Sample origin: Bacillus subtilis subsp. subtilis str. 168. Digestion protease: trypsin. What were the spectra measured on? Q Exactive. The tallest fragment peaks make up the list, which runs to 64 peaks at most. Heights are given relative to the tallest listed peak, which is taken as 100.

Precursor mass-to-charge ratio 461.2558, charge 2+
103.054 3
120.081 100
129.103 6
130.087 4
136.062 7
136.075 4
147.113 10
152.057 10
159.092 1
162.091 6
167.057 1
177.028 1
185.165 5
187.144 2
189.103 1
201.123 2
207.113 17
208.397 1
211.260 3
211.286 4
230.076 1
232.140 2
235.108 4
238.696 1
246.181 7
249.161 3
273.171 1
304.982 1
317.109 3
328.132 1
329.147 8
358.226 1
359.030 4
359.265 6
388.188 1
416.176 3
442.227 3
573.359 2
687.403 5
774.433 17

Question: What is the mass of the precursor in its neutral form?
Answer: 920.497 Da = 2 × (m/z − 1.00728).

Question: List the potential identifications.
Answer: {"FSNDVIVK": 0.99}

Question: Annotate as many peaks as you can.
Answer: y1 147.113 | y2 246.181 | y3 359.265 | y5 573.359 | y6 687.403 | y7 774.433 | b2 235.108 | y1-H2O 129.103 | y1-NH3 130.087 | a2 207.113 | int. ND 230.076 | int. SND 317.109 | int. NDV 329.147 | int. SNDV 416.176 | int. NDVI 442.227 | imm(F) 120.081

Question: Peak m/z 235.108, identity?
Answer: Peak m/z 235.108 -> b2: the first 2 residues (FS), charge 1+.